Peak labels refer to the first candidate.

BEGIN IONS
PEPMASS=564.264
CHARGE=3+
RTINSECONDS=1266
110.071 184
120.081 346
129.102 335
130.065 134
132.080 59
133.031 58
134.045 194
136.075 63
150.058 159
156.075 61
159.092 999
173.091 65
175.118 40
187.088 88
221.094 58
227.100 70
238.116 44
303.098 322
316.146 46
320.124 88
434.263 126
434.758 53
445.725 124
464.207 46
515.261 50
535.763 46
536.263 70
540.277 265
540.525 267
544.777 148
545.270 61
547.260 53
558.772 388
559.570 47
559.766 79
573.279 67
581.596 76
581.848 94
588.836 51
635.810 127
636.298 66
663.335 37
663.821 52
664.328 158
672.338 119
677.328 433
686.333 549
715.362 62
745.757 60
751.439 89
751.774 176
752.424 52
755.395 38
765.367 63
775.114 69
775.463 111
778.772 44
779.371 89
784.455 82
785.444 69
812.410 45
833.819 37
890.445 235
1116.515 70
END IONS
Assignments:
* 110.071 = imm. H
* 134.045 = y1
* 159.092 = imm. W
* 320.124 = y2
* 445.725 = b7++
* 558.772 = b9++
* 635.810 = b11++
* 664.328 = b5-H2O
* 677.328 = b12-H2O++
* 686.333 = b12++
* 779.371 = b13++
* 890.445 = b7
Peptide: HRMEKAHPEPGTWD, highly likely
Monoisotopic mass: 1689.7682 Da
Share of listed intensity explained: 42%
Backbone bonds with an ion: 5 of 13
Observed mass: 1689.770 Da

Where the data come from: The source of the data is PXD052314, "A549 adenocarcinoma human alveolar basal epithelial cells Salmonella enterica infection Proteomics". The study covers Escherichia coli and Homo sapiens. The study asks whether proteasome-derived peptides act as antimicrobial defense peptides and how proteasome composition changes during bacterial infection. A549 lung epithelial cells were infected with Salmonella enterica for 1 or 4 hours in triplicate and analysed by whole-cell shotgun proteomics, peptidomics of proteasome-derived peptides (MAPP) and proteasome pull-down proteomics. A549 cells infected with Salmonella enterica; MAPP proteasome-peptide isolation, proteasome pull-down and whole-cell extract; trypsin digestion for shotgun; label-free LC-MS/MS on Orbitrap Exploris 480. No protease digestion was performed before the peptides were measured. Note that the data were acquired on Orbitrap Exploris 480 with HCD fragmentation.